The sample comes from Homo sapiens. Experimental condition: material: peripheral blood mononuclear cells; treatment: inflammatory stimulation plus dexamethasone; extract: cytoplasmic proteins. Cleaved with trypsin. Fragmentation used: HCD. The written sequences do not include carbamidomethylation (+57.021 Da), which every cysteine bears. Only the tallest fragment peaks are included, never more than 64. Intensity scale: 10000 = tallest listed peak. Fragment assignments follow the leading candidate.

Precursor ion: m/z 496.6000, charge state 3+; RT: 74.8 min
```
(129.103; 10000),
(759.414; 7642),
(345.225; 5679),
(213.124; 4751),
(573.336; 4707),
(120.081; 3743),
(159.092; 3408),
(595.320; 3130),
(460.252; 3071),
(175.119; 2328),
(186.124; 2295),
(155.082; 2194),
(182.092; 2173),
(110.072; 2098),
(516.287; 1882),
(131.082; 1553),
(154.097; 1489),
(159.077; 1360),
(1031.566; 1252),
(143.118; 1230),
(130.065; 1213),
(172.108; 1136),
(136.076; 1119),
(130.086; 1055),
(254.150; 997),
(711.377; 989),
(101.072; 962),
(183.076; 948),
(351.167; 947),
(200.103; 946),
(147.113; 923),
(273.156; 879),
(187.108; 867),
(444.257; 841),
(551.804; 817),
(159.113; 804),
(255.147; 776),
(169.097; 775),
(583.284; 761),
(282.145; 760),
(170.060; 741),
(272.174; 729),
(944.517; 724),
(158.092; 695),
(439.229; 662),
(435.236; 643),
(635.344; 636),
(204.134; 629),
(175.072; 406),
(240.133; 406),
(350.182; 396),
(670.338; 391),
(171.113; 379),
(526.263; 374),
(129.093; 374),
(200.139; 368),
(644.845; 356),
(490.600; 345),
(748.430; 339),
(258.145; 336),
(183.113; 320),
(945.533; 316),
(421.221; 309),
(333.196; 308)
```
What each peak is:
101.072 a1
131.082 int(SA-CO)
143.118 int(AV-CO)
158.092 y1-NH3
159.077 int(SA)
159.092 Imm-W
159.113 int(VS-CO)
169.097 int(VS-H2O)
171.113 int(AV)
172.108 a2
175.119 y1
182.092 b2-H2O
183.076 b2-NH3
186.124 int(GK)
187.108 int(VS)
200.103 b2
240.133 int(AVS-H2O)
255.147 int(SGK-H2O)
258.145 int(AVS)
273.156 int(SGK)
282.145 b3-NH3
345.225 y3
439.229 b5-H2O
444.257 y7 2+
460.252 y4
490.600 p-H2O 3+
516.287 y9 2+
526.263 b6-H2O
551.804 y10 2+
573.336 y5
583.284 b7-H2O
595.320 y11 2+
711.377 b8-H2O
759.414 y6
1031.566 y9
Top hit: QAVSASGKWLDGIR
Confidence: 0.90
Mods: none; Chemical formula: C65H106N20O20; Mass error: -7.4 ppm; Bond coverage: 10 of 13; Residues whose order the peaks leave open: Q1-A2, S6-G7, G12-I13